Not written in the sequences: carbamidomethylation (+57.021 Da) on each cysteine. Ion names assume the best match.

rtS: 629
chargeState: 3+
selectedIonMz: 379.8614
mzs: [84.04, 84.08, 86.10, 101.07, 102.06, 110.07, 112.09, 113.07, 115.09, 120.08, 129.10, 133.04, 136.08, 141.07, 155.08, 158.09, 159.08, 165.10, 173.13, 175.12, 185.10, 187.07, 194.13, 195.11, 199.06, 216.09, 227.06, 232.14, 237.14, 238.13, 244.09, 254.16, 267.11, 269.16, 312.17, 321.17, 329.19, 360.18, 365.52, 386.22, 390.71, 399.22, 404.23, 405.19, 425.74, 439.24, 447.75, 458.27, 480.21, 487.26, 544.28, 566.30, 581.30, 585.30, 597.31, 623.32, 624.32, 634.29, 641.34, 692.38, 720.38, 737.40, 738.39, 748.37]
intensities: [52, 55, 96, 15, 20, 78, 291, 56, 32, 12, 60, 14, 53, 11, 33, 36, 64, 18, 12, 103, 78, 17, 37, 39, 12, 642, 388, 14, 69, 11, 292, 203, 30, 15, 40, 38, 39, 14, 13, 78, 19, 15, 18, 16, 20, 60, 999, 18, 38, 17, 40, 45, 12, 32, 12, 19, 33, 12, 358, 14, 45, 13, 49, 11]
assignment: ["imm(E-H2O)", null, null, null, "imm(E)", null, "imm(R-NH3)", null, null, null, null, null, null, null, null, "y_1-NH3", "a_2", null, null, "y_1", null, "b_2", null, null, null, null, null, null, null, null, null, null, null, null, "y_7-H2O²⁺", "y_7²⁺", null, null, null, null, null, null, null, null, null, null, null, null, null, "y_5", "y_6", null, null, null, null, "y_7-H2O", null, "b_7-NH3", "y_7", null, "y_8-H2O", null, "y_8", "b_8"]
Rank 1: GERGPPGPAGSR
Confidence: fairly confident
Modifications: none; Formula: C46H76N18O16; Error: -5.5 ppm; Cleavages seen: 7 of 11; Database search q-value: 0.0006; Protein match: Collagen alpha-1(VII) chain (COL7A1, Q02388); Organism: Homo sapiens

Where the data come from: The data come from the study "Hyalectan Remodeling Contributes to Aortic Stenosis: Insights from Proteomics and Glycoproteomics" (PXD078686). The sample under study is from Homo sapiens. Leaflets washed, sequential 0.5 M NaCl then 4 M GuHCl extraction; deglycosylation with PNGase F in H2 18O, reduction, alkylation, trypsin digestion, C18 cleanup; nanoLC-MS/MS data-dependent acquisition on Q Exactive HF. Recorded for this sample: material: aortic valve leaflet; extract: 4 M guanidine hydrochloride extract (core matrisome), deglycosylated. Digestion of the proteins employed trypsin. Instrument used: Q Exactive HF. Fragmentation used: HCD.